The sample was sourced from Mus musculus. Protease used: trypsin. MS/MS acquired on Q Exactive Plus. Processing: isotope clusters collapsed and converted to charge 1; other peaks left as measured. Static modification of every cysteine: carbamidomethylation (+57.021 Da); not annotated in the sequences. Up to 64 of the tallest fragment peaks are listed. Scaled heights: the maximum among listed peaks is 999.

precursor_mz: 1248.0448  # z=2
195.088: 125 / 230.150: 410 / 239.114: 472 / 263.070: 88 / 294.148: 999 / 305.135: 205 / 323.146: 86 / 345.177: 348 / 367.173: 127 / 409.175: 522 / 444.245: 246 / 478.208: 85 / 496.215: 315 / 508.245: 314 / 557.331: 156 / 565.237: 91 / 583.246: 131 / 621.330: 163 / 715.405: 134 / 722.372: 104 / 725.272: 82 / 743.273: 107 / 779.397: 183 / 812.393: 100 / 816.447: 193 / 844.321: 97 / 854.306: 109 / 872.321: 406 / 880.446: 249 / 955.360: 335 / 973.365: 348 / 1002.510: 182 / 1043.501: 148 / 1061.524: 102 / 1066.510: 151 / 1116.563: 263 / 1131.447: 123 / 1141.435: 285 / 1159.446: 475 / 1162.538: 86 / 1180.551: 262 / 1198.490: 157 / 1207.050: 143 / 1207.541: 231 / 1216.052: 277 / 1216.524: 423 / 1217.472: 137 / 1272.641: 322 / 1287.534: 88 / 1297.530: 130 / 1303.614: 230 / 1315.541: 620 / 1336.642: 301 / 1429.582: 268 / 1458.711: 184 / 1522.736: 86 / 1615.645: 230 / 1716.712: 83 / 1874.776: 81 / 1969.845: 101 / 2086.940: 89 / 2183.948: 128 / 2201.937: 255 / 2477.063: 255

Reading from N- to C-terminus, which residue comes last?
K, that is, lysine.

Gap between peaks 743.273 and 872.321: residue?
The gap comes to 129.048. The residue that fits is glutamate (E), residue mass 129.043.

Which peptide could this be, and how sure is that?
  HTQESCETWGVNGETGTLVDM(+15.99)K: firm, 99%

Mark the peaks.
y2-CH4SO+	230.150
b2+	239.114
int(DM(+15.99))	263.070
y2+	294.148
y3-CH4SO+	345.177
b3+	367.173
y3+	409.175
y4-CH4SO+	444.245
b4-H2O+	478.208
b4+	496.215
y4+	508.245
y5-CH4SO+	557.331
b5-H2O+	565.237
b5+	583.246
y5+	621.330
y6+	722.372
b6-H2O+	725.272
b6+	743.273
y7+	779.397
y15++	812.393
y8-CH4SO+	816.447
a7+	844.321
b7-H2O+	854.306
b7+	872.321
y8+	880.446
b8-H2O+	955.360
b8+	973.365
y10-CH4SO+	1002.510
y10+	1066.510
a9+	1131.447
b9-H2O+	1141.435
b9+	1159.446
y11-H2O+	1162.538
y11+	1180.551
p-CH4SO++	1216.052
y13-CH4SO+	1272.641
b11-H2O+	1297.530
b11+	1315.541
y13+	1336.642
b12+	1429.582
y14+	1522.736
b14+	1615.645
b17+	1874.776
b18-H2O+	1969.845
b20-H2O+	2183.948
b20+	2201.937